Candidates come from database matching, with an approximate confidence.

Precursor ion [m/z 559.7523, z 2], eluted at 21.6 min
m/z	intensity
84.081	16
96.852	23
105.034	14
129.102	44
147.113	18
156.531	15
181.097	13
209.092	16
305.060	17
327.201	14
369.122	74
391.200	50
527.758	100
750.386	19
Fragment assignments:
84.08 → imm K-17
129.10 → y1-18
147.11 → y1
181.10 → a2
209.09 → b2
327.20 → y3-64
369.12 → b3
391.20 → y3
750.39 → y7
ID: [-17.0265]-QPC[+57.0215]SSGKPM[+15.9949]K (90%)
Modified residues: cyclisation to pyroglutamate on the N-terminus, carbamidomethylation on C3 and oxidation on M9
Precursor mass error: +0.4 ppm
Matched intensity: 61%
Cleavages seen: 4 of 9
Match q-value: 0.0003
Species: Pseudomonas aeruginosa
Precursor neutral mass: 1117.490 Da
Stretches of unproven order: Q1-P2, S4-K7, P8-M9

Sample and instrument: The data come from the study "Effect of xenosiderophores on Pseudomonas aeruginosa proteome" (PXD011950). Sampled organism(s): Pseudomonas aeruginosa PAO1. Cells lysed by sonication; protein precipitated with ammonium acetate in methanol, reduced, alkylated and digested with trypsin; nanoLC-MS/MS on an EASY-nLC 1000 with a Q Exactive Plus, label-free shotgun proteomics. Sample conditions: strain: PAO1; material: cell lysate; medium: iron-starvation medium. The digesting enzyme was trypsin.